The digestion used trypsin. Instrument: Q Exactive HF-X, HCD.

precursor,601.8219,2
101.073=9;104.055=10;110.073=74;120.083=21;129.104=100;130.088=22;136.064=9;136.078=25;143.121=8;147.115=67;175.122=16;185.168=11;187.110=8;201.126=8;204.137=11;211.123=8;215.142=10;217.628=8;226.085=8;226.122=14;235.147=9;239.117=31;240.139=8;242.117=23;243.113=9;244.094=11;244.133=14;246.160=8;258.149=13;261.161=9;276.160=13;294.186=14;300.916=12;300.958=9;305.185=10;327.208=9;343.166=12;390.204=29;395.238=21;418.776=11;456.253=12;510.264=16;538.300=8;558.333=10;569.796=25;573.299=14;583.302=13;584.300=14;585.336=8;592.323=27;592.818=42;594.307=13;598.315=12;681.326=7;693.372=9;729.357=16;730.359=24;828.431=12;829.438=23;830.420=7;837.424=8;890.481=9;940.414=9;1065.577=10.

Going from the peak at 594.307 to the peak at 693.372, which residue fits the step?
It works out to 99.065, which fits valine (V) (residue mass 99.068).

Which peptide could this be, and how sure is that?
HTQQVVN(deam)TFK
How sure: near certain, 98%

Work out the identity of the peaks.
101.07 immonium Q, 110.07 immonium H, 120.08 immonium F, 129.10 y1-18, 130.09 y1-17, 147.12 y1, 211.12 a2, 239.12 b2, 294.19 y2, 327.21 internal QVV, 395.24 y3, 510.26 y4, 592.82 p-18^2, 594.31 b5, 693.37 b6, 1065.58 y9

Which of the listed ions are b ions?
b2, b5 and b6.

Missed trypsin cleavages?
Zero missed sites.

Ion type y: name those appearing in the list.
y1, y2, y3, y4 and y9.

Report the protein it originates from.
RidA family protein (CNY62_07760, A0A1D2LKI5, Brochothrix thermosphacta), residues 50 to 59; it is shared, with other genes numbering 1.